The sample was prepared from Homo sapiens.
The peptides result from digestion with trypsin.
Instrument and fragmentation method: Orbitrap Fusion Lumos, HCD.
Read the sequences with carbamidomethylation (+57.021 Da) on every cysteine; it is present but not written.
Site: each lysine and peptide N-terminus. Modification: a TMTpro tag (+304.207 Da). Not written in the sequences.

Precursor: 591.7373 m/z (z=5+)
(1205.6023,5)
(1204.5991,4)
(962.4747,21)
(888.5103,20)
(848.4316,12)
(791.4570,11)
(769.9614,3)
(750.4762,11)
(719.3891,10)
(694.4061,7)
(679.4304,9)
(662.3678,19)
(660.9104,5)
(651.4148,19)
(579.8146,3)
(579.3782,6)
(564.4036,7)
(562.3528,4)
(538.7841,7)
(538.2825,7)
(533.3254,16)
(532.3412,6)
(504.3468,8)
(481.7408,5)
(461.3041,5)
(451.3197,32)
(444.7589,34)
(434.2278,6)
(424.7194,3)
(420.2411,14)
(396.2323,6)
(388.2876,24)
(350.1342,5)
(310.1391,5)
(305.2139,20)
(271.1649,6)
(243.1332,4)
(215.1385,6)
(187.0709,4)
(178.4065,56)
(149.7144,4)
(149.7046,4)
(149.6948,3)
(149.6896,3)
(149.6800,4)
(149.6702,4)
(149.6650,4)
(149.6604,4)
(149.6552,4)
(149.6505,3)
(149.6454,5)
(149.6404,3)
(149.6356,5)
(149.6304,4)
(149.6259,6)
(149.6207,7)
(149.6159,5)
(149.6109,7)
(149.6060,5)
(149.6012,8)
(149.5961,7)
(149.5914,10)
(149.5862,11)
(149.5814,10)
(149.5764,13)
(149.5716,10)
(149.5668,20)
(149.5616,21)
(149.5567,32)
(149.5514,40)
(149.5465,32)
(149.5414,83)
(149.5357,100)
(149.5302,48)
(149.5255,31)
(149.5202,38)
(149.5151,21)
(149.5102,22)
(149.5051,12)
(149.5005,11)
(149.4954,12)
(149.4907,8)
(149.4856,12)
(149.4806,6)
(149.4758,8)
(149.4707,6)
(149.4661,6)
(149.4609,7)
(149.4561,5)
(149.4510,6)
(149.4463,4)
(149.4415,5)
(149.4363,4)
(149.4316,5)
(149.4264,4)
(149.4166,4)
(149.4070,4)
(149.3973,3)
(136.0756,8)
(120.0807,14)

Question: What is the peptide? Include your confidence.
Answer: DLEGENIEIVFAKPPDQK
Confidence in the match: secure

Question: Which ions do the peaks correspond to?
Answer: 451.3197 (y1); 579.3782 (y2); 694.4061 (y3); 791.4570 (y4); 396.2323 (y4 2+); 888.5103 (y5); 444.7589 (y5 2+); 660.9104 (y6 2+); 769.9614 (y8 2+); 420.2411 (b1); 533.3254 (b2); 662.3678 (b3); 719.3891 (b4); 848.4316 (b5); 962.4747 (b6); 1204.5991 (b8); 562.3528 (y2-NH3); 120.0807 (immonium F); 305.2139 (whole tag); 1205.6023 (b8 isotope)

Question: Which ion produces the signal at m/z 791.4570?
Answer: Peak m/z 791.4570 -> y4: the last 4 residues (PDQK), charge 1+.

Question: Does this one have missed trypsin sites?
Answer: None present.

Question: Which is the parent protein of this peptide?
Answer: Heterogeneous nuclear ribonucleoprotein Q (SYNCRIP, O60506), residues 395 to 412.